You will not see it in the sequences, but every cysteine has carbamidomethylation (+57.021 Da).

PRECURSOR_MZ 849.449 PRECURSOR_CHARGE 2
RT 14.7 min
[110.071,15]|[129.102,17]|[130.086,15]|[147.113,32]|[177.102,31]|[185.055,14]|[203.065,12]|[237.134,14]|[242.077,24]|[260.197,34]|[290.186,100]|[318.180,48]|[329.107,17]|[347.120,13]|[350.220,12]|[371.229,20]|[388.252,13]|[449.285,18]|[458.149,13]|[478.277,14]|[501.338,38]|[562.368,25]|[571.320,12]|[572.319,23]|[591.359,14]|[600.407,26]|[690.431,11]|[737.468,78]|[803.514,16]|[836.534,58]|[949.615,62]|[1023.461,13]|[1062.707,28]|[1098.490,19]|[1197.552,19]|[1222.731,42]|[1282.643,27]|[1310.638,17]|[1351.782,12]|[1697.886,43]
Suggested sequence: DSGSECLLVHVLQLK (prob. 99%)
Modified residues: only the fixed ones
Chemical formula: C73H124N20O24S
Bond coverage: 12 of 14
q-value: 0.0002
Fragment annotation: 147.113 = y1+, 260.197 = y2+, 388.252 = y3+, 501.338 = y4+, 600.407 = y5+, 737.468 = y6+, 836.534 = y7+, 949.615 = y8+, 1062.707 = y9+, 1222.731 = y10+, 1351.782 = y11+, 203.065 = b2+, 347.120 = b4+, 1098.490 = b10+, 1197.552 = b11+, 1310.638 = b12+, 129.102 = y1-H2O+, 130.086 = y1-NH3+, 371.229 = y3-NH3+, 185.055 = b2-H2O+, 242.077 = b3-H2O+, 329.107 = b4-H2O+, 458.149 = b5-H2O+, 1282.643 = a12+, 1697.886 = precursor+, 237.134 = int VH, 350.220 = int LVH, 449.285 = int LVHV, 478.277 = int HVLQ, 110.071 = Imm-H

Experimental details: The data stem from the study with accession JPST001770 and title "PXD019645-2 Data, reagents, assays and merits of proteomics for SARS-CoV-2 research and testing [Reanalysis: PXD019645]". Proteins were digested with trypsin. Spectra were acquired on Orbitrap Fusion Lumos.